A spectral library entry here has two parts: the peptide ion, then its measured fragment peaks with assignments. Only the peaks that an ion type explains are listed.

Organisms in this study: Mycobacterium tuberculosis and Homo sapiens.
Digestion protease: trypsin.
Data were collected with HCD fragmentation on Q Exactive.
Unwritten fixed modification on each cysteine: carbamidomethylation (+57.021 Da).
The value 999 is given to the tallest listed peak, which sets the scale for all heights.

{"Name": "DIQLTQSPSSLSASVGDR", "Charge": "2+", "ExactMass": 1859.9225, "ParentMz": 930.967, "m_z": [101.071, 175.118, 201.123, 214.155, 229.117, 230.114, 242.149, 317.145, 325.185, 339.165, 343.196, 347.166, 357.176, 446.232, 453.241, 470.258, 533.268, 553.294, 571.311, 604.301, 691.337, 804.415, 891.463, 1075.535, 1162.567, 1273.613, 1290.621, 1391.672, 1504.751], "rel": [491, 450, 959, 150, 486, 85, 193, 80, 168, 90, 95, 186, 999, 88, 87, 215, 118, 85, 111, 89, 247, 79, 117, 986, 685, 160, 276, 392, 132], "annotation": ["Q immonium", "y(1)", "a(2)", "int IQ-CO", "b(2)", "int TQ", "int IQ", "int TQS", "int QLT-H2O", "b(3)-H2O", "int QLT", "y(3)", "b(3)", "y(4)", "b(4)-NH3", "b(4)", "y(5)", "b(5)-H2O", "b(5)", "y(6)", "y(7)", "y(8)", "y(9)", "y(11)", "y(12)", "y(13)-NH3", "y(13)", "y(14)", "y(15)"]}
Confidence: 99%